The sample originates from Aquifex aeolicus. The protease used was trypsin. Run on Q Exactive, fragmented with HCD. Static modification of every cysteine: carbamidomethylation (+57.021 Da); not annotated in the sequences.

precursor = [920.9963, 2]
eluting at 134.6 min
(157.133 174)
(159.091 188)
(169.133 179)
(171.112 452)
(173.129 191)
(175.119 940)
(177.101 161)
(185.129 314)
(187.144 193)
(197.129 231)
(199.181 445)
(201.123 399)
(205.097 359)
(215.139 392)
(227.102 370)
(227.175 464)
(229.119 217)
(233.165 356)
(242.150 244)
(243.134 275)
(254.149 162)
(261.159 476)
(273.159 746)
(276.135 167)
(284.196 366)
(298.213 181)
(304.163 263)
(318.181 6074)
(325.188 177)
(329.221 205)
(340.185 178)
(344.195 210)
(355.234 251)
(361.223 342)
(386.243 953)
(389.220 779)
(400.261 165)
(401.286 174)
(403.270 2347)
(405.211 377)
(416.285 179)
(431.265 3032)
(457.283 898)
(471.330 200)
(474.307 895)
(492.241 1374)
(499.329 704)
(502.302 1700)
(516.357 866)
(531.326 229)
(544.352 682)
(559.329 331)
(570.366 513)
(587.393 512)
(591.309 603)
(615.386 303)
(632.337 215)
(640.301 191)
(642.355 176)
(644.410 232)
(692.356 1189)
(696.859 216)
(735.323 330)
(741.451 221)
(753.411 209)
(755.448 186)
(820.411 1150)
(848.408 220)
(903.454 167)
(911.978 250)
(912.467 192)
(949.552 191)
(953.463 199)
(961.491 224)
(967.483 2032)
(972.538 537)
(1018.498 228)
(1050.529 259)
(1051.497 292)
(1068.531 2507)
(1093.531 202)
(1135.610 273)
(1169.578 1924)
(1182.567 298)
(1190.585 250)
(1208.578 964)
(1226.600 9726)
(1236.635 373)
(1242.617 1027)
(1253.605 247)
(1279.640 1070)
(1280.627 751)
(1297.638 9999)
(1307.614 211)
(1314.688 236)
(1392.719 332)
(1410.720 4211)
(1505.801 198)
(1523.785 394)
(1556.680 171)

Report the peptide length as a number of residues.
A total of 17 residues.

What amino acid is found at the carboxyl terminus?
Arginine, i.e. R.

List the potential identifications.
LGFLLAGTTFQTVSTER, very high

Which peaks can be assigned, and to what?
ion	m/z
internal LA-CO	157.133
b2	171.112
internal TV-CO	173.129
y1	175.119
internal GF-CO	177.101
internal LA	185.129
internal LL-CO	199.181
internal TV	201.123
internal GF	205.097
internal LL	227.175
internal FL-CO	233.165
internal LAG	242.150
internal FL	261.159
internal FQ	276.135
internal LLA	298.213
y2	304.163
b3	318.181
internal LLAG	355.234
a4	403.270
y3	405.211
b4	431.265
y4	492.241
a5	516.357
b5	544.352
a6	587.393
y5	591.309
b6	615.386
y6	692.356
y13-H2O 2+	696.859
b8-H2O	755.448
y7	820.411
y8	967.483
y9-H2O	1050.529
y9-NH3	1051.497
y9	1068.531
y10	1169.578
y11	1226.600
y12	1297.638
y13-H2O	1392.719
y13	1410.720
y14-H2O	1505.801

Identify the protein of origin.
RCK C-terminal domain-containing protein (aq_2028, O67822), residues 67 to 83.

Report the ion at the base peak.
For m/z 1297.638, the assignment is y12: the last 12 residues (AGTTFQTVSTER), charge 1+.